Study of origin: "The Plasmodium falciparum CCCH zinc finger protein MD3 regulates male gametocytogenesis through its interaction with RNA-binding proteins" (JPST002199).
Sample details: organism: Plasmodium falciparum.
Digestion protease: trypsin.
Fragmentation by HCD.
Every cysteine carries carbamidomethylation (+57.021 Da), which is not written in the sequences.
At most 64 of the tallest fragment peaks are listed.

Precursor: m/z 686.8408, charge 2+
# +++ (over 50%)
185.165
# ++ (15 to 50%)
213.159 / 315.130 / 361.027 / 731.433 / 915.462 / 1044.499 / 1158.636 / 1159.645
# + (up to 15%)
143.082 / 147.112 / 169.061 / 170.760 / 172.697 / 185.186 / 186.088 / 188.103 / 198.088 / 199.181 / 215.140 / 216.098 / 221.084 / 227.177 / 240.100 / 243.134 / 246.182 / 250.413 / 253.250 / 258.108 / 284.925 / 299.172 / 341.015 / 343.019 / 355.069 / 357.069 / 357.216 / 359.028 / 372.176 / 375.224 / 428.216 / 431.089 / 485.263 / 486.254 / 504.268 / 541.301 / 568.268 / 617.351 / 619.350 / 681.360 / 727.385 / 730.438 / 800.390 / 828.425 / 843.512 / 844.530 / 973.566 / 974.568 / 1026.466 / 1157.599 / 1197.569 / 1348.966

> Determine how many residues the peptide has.
A total of 11 residues.

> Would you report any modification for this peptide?
The answer is no.

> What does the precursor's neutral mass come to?
Using (m/z − 1.00728) × 2, the mass is 1371.667 Da.

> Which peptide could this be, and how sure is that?
#1 NTLESFIYETR, 99%

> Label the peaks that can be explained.
| m/z | ion |
|---|---|
| 568.27 | y4 |
| 681.36 | y5 |
| 828.43 | y6 |
| 915.46 | y7 |
| 1044.50 | y8 |
| 1157.60 | y9 |
| 216.10 | b2 |
| 198.09 | b2-H2O |
| 188.10 | a2 |

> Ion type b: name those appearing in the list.
b2.